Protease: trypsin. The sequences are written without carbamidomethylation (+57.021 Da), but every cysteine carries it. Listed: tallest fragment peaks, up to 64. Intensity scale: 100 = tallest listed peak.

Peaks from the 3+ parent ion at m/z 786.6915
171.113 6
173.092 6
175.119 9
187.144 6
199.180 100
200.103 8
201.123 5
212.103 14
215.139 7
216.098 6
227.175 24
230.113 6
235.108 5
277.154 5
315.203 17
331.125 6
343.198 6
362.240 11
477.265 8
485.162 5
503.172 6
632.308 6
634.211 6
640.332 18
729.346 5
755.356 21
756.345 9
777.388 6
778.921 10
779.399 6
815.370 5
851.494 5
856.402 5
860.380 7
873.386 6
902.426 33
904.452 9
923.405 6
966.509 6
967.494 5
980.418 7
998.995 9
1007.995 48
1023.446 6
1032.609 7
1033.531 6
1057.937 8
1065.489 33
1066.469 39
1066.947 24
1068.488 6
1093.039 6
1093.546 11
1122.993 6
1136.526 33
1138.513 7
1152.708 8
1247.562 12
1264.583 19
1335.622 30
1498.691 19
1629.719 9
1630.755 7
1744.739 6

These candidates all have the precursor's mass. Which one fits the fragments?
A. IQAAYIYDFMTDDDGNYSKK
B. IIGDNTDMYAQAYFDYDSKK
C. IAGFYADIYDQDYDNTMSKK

Answer B: IIGDNTDMYAQAYFDYDSKK.

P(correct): 99%
Ions assigned: 362.240 is y(3) | 477.265 is y(4) | 640.332 is y(5) | 755.356 is y(6) | 902.426 is y(7) | 1065.489 is y(8) | 1136.526 is y(9) | 1264.583 is y(10) | 1335.622 is y(11) | 1498.691 is y(12) | 1629.719 is y(13) | 815.370 is y(13)^2+ | 1744.739 is y(14) | 923.405 is y(15)^2+ | 980.418 is y(16)^2+ | 1122.993 is y(19)^2+ | 227.175 is b(2) | 729.346 is b(7) | 860.380 is b(8) | 1023.446 is b(9) | 1247.562 is y(10)-NH3 | 1057.937 is y(18)-NH3^2+ | 199.180 is a(2) | 171.113 is internal IG | 200.103 is internal AQ | 216.098 is internal NT | 235.108 is internal YA | 331.125 is internal DNT